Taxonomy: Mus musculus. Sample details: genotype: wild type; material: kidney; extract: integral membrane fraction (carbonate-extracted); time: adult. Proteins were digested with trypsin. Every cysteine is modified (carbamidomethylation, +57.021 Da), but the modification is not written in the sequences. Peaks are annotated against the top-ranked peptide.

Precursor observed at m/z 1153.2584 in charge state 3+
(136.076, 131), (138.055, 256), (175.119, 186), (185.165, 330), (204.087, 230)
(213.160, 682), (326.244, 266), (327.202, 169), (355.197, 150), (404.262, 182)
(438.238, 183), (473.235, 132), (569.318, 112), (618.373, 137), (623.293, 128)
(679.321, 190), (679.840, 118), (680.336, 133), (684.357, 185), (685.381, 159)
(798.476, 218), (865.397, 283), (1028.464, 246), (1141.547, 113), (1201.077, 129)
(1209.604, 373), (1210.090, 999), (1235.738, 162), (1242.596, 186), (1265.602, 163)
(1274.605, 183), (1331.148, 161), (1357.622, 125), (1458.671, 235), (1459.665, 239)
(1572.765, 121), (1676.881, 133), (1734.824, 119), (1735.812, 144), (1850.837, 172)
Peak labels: 175.119 -> y1, 404.262 -> y3, 679.321 -> y5, 865.397 -> y6, 1028.464 -> y7, 1141.547 -> y8, 1242.596 -> y9, 1357.622 -> y10, 1458.671 -> y11, 1734.824 -> y13, 213.160 -> b2, 326.244 -> b3, 798.476 -> b8, 1201.077 -> y20-NH3(2+), 1265.602 -> y21-NH3(2+), 185.165 -> a2, 355.197 -> int PSGI, 136.076 -> immonium Y, 1459.665 -> y11 13C
Peptide call: VLIASSNLLEPSGITIDYLTDTLYWCDTKR
Est. probability: 99%
Alternatives: nothing close
Chemical formula: C155H245N37O50S
Calculated monoisotopic mass: 3456.7487 Da
Share of listed intensity explained: 49%
Bonds covered: 13 of 29
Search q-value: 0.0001
Protein: Pro-epidermal growth factor (Egf, P01132)
Taxon: Mus musculus
Precursor neutral mass: 3456.753 Da